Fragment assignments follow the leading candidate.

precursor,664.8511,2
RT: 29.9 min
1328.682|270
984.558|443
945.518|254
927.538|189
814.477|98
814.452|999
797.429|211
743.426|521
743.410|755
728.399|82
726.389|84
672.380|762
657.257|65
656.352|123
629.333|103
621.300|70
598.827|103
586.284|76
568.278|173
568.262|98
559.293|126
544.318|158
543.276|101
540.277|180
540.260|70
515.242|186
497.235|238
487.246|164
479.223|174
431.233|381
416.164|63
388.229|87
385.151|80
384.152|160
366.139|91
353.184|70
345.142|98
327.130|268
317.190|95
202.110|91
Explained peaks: y8 814.452; y6 672.380; y7 743.410; y10 984.558; y4 431.233; prec 1328.682; b4-H2O 327.130; b6-H2O 497.235; y8-NH3 797.429; y9 927.538; b6 515.242; b7-H2O 568.278; b5-H2O 384.152; y5 544.318; y12-H2O 2+ 598.827; b4 345.142; y3 317.190; y7-NH3 726.389; b7 586.284
Top hit: GGTEGLAAQLNAAR
Conf.: near certain
Mods: none
Calculated monoisotopic mass: 1327.6844 Da
Mass error: +2.4 ppm
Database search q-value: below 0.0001
Precursor neutral mass: 1327.688 Da

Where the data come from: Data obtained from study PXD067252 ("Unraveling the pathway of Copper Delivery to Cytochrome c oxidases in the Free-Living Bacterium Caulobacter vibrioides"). Taxonomy: Caulobacter vibrioides NA1000. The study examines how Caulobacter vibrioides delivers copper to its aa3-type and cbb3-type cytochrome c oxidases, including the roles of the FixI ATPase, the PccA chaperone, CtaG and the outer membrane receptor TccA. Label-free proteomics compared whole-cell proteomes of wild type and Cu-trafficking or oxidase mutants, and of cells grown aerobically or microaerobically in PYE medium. Proteins were digested with trypsin. Mass spectrometer: timsTOF Pro.